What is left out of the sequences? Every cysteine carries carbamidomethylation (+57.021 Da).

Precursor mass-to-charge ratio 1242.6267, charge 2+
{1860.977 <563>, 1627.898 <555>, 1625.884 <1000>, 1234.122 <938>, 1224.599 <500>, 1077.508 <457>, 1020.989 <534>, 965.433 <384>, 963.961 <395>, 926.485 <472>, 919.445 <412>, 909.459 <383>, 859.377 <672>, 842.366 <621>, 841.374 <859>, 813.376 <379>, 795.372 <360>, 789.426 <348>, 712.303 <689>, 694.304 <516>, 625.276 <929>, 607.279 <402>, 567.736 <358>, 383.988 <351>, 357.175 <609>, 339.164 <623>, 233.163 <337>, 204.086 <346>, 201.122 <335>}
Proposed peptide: EVQMHSFPLQFTLHCALLANK
Confidence: probable, 90%
Theoretical neutral mass: 2483.2454 Da
Precursor mass error: -2.6 ppm
Share of listed intensity explained: 57%
Peak identities: 201.12 = a(2), 339.16 = b(3)-18, 357.18 = b(3), 625.28 = b(5), 694.30 = b(6)-18, 712.30 = b(6), 789.43 = y(7), 841.37 = b(7)-18, 859.38 = b(7), 909.46 = y(8)-17, 926.49 = y(8), 963.96 = b(16)^2+, 1234.12 = prec-17^2+, 1625.88 = y(14)

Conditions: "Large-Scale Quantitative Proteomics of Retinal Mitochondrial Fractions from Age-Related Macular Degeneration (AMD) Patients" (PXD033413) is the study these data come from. This one is from Homo sapiens. Recorded for this sample: material: retinal pigment epithelium, organelle-enriched fraction; clinical group: no AMD (Minnesota Grading System stage 1). enzyme=trypsin. Instrument for these spectra: Orbitrap Fusion Lumos.